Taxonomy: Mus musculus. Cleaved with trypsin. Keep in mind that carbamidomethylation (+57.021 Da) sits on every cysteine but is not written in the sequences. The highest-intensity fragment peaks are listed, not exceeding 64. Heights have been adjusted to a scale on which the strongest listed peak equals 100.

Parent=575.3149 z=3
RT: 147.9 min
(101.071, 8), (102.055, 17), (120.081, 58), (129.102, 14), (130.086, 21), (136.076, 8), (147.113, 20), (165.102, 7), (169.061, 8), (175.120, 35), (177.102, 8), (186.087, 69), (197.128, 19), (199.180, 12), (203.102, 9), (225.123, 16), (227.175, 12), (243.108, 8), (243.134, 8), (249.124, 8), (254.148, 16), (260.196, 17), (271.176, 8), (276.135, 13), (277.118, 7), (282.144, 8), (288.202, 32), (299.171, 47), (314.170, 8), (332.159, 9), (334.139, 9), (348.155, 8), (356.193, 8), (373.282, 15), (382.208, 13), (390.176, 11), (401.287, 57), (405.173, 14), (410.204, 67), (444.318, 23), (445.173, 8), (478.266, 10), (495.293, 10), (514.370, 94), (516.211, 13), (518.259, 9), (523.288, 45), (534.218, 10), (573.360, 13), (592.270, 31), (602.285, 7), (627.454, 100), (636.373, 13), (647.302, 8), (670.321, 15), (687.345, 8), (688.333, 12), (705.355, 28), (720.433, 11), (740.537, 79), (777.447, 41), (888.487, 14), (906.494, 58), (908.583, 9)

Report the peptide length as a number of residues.
The peptide is 15 residues long.

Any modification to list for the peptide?
No, nothing to report.

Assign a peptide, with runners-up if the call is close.
TTFQNLIEGFEALLK
Certainty: high
Runners-up: none

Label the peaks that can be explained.
147.113 y1+, 260.196 y2+, 373.282 y3+, 444.318 y4+, 573.360 y5+, 720.433 y6+, 777.447 y7+, 906.494 y8+, 203.102 b2+, 592.270 b5+, 705.355 b6+, 129.102 y1-H2O+, 130.086 y1-NH3+, 888.487 y8-H2O+, 332.159 b3-H2O+, 687.345 b6-H2O+, 688.333 b6-NH3+, 314.170 int(EAL), 334.139 int(EGF), 348.155 int(FEA), 356.193 int(QNL), 390.176 int(FQN), 405.173 int(GFEA), 101.071 immonium Q, 102.055 immonium E, 120.081 immonium F

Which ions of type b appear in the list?
b2, b5 and b6.